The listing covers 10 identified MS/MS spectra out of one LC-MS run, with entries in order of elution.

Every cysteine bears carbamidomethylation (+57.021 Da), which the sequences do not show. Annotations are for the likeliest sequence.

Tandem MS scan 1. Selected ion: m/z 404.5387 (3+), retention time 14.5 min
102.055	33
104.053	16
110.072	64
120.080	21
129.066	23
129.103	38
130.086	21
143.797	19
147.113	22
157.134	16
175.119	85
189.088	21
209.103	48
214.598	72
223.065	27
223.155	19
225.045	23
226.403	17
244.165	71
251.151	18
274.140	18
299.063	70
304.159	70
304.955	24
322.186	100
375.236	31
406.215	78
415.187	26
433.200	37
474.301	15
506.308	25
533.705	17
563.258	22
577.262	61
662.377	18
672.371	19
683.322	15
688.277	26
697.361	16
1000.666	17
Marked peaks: 102.06 imm E, 110.07 imm H, 157.13 a2, 175.12 y1, 304.16 y2, 322.19 b3, 415.19 y3-H2O, 433.20 y3, 506.31 b5, 577.26 y5, 688.28 y6-H2O
Candidates, best first:
* LAHLAEGSEER, 99%

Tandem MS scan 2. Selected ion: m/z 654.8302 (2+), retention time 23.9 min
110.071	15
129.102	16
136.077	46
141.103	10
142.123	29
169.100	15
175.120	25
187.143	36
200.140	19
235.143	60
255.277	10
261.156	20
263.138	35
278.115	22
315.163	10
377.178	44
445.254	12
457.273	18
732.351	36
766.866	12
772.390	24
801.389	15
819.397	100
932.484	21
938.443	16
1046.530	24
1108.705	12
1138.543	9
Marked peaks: 136.08 imm Y, 175.12 y1, 235.14 a2, 263.14 b2, 278.12 internal YN, 377.18 b3, 445.25 y5, 732.35 y8, 801.39 y9-H2O, 819.40 y9, 932.48 y10, 1046.53 y11
Candidates, best first:
* VYNISGTEGAAAR, 99%

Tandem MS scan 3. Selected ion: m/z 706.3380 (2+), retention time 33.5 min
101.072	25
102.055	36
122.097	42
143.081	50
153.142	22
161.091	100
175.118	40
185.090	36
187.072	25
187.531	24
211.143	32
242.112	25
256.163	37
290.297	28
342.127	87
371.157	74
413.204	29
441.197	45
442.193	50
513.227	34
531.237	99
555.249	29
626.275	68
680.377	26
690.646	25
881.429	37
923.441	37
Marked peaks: 102.06 imm E, 143.08 b2, 161.09 y2, 242.11 internal PSG, 256.16 b3, 342.13 internal PED, 371.16 internal PSGE, 441.20 internal PEDV, 442.19 internal PSGEA, 513.23 y6-H2O, 531.24 y6, 626.28 internal PEDVNA, 881.43 b9
Candidates, best first:
* AALPEDVNAPSGEAA, 90%

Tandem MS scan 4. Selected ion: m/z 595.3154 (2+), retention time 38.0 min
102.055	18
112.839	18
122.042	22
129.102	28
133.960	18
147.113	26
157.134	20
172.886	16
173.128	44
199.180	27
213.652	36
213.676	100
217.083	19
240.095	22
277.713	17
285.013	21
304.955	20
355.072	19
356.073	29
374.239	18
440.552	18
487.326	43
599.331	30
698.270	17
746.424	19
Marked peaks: 102.06 imm E, 129.10 y1-H2O, 147.11 y1, 173.13 a2, 374.24 y3, 487.33 y4, 746.42 y6
Candidates, best first:
* LSENCVLNLK, 90%

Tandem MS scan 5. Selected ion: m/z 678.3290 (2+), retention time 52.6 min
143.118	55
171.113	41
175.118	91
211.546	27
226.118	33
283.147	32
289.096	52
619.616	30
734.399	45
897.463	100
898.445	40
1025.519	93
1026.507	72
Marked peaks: 143.12 a2, 171.11 b2, 175.12 y1, 289.10 internal CGA, 734.40 y6, 897.46 y7, 1025.52 y9
Candidates, best first:
* GLCGAYNANIFR, 90%

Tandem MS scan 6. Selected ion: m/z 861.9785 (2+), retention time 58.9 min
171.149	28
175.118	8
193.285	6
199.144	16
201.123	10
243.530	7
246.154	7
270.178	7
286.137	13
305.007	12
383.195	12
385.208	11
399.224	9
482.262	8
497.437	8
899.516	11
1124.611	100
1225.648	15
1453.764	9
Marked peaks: 171.15 a2, 175.12 y1, 199.14 b2, 246.15 y2, 270.18 b3, 286.14 internal VAD, 385.21 b4, 399.22 internal VADL, 899.52 y8, 1124.61 y10, 1225.65 y11, 1453.76 y13
Candidates, best first:
* VVADLTPQNQALLNAR, 99%

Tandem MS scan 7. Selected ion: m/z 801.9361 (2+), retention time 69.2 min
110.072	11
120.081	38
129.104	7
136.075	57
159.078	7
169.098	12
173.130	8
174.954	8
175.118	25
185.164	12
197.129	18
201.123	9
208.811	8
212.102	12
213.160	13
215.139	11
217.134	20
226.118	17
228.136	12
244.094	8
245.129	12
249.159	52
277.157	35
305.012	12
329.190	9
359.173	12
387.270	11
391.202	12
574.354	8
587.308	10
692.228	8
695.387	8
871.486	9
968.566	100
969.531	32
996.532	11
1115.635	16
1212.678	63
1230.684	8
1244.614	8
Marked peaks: 120.08 imm F, 136.08 imm Y, 169.10 internal PA, 175.12 y1, 213.16 internal VL, 217.13 internal PF-CO, 228.14 internal LN, 245.13 internal PF, 249.16 a2, 277.16 b2, 359.17 internal NPF, 387.27 y3, 391.20 b3, 871.49 y8, 968.57 y9, 1115.64 y10, 1212.68 y11
Candidates, best first:
* YLNPFPANLGEVLR, 99%

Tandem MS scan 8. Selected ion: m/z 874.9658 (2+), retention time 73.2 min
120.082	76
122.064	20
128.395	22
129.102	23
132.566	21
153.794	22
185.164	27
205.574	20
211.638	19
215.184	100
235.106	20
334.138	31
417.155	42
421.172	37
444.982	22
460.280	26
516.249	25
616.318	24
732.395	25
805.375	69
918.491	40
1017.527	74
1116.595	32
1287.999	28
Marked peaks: 120.08 imm F, 129.10 y1-H2O, 334.14 internal FAD, 460.28 y4, 732.40 b7, 805.38 y8, 1017.53 y10, 1116.60 y11
Candidates, best first:
* VSFADLVVLGGCAAIEK, 90%

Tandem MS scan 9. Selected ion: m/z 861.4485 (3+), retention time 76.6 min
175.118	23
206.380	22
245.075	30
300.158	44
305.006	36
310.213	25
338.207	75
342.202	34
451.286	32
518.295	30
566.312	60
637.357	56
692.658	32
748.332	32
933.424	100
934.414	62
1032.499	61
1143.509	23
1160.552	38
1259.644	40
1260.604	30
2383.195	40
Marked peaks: 175.12 y1, 245.08 internal DE, 338.21 b3-NH3, 342.20 internal LLD, 451.29 b4-NH3, 518.30 y4, 566.31 b5-NH3, 637.36 b6-NH3, 748.33 y6, 933.42 y8, 1032.50 y9, 1143.51 y10-NH3, 1160.55 y10, 1259.64 y11
Candidates, best first:
* QLLLDALADELQVQVGQDDLTER, 90%

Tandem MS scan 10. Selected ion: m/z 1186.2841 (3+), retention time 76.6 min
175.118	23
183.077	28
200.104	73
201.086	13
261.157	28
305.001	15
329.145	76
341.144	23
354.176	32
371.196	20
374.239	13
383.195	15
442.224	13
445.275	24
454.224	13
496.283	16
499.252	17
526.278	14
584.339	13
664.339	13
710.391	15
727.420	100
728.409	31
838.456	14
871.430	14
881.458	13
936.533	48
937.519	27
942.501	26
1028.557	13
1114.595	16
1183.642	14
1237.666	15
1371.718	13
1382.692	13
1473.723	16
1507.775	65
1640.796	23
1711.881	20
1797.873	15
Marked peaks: 183.08 b2-NH3, 200.10 b2, 201.09 internal AE, 261.16 y2, 329.15 b3, 341.14 internal AGPD, 354.18 internal PANA, 374.24 y3, 442.22 b4, 445.28 y4, 499.25 b5, 710.39 y7-NH3, 727.42 y7, 838.46 y8-NH3, 881.46 b8-H2O, 942.50 y9, 1183.64 y11, 1371.72 y13, 1640.80 y16, 1711.88 y17
Candidates, best first:
* AQELGLTWLAEIGAHGVVAGPDSTLQSQPANAINK, 90%

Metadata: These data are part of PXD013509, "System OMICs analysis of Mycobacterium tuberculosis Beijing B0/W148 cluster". The specimen is from Mycobacterium tuberculosis. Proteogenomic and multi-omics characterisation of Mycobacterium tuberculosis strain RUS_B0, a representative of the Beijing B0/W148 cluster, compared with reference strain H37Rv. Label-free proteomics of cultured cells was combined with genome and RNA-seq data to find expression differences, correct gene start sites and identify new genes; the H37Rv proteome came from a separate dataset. Cells grown statically in Middlebrook 7H9 with OADC, bead-beating lysis, SDS/DTT, 1D SDS-PAGE, in-gel trypsin digestion (fractionated or total load), C18 cleanup; nano-LC C18 with Q Exactive HF, data-dependent top-25 HCD. Recorded for this sample: material: cells; medium: Middlebrook 7H9 with OADC; extract: whole-cell lysate, in-gel trypsin digest. Proteins were subjected to digestion with trypsin.